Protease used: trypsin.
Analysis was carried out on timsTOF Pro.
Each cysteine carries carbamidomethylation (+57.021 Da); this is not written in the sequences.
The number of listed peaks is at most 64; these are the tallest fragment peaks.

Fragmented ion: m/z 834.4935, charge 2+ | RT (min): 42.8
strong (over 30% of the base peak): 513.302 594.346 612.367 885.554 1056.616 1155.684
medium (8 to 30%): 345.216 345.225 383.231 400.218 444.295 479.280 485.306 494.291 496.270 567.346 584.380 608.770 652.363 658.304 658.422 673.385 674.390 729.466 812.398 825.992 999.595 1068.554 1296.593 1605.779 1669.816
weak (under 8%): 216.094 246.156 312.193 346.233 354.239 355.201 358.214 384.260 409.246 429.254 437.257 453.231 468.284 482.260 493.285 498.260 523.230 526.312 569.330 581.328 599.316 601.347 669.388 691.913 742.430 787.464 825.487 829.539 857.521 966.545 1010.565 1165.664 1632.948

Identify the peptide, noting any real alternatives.
ALTNLVGNGVATLVVAR (confidence 99%)

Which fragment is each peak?
y2 246.156
y3 345.225
y4 444.295
y6 658.422
y7 729.466
y9 885.554
y10 999.595
y11 1056.616
y12 1155.684
y14 2+ 691.913
y15 2+ 742.430
b4 400.218
b5 513.302
b6 612.367
b7 669.388
b11 1010.565
y12-H2O 2+ 569.330
b5-NH3 496.270
b7-NH3 652.363
a5 485.306
a6 584.380
p-H2O 2+ 825.487
p-NH3 2+ 825.992

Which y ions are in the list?
y2, y3, y4, y6, y7, y9, y10, y11, y12, y14 and y15.